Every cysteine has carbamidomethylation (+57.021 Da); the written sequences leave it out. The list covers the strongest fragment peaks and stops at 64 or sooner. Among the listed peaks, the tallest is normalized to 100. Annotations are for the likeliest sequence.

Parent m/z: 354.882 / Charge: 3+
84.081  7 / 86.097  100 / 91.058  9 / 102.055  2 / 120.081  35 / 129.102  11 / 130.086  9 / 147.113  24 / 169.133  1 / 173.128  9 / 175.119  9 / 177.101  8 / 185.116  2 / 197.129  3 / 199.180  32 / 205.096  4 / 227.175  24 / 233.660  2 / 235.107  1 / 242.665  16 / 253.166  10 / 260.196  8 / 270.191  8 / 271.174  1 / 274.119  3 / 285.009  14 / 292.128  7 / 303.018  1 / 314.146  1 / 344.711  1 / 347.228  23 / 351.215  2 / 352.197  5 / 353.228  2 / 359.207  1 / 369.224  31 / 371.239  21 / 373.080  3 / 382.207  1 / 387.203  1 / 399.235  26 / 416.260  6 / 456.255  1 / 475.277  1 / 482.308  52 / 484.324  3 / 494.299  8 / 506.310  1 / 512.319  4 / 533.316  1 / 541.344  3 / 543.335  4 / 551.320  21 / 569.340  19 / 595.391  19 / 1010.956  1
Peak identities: [(147.113, "y(1)"), (260.196, "y(2)"), (347.228, "y(3)"), (494.299, "y(4)"), (551.320, "y(5)"), (475.277, "y(8)^2+"), (270.191, "b(2)"), (399.235, "b(3)"), (512.319, "b(4)"), (569.340, "b(5)"), (129.102, "y(1)-H2O"), (130.086, "y(1)-NH3"), (533.316, "y(5)-H2O"), (253.166, "b(2)-NH3"), (382.207, "b(3)-NH3"), (371.239, "a(3)"), (484.324, "a(4)"), (541.344, "a(5)"), (177.101, "int. GF-CO"), (205.096, "int. GF"), (235.107, "int. FS"), (274.119, "int. GFS-H2O"), (292.128, "int. GFS"), (456.255, "int. REIG"), (84.081, "Imm-K-NH3"), (86.097, "Imm-L/I"), (102.055, "Imm-E"), (120.081, "Imm-F")]
Putative peptide: LREIGFSIK, 99%
Mods: none | Calculated mass: 1061.6233 Da | Share of listed intensity explained: 59% | Cleavages seen: 8 of 8 | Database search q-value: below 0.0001 | Source protein: Aminotransferase class I/classII large domain-containing protein (SMACR_07234, A0A8S8ZL35) | Position in protein: 378-386 | Taxon: Sordaria macrospora | Observed mass: 1061.624 Da | Residues whose order the peaks leave open: none

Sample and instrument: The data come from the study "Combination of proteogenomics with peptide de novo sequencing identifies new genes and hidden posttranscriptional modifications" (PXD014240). The sample originates from Sordaria macrospora. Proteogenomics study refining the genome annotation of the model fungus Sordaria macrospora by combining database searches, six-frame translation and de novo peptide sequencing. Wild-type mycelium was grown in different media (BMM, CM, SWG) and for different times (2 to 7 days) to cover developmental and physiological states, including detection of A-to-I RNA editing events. Conditions of this sample: strain: R19027 (wild type); genotype: wild type; genome: PRJNA391581; material: mycelium; time: 7 days; medium: BMM liquid medium; method: trypsin digestion, pH 8. Digestion was done with trypsin.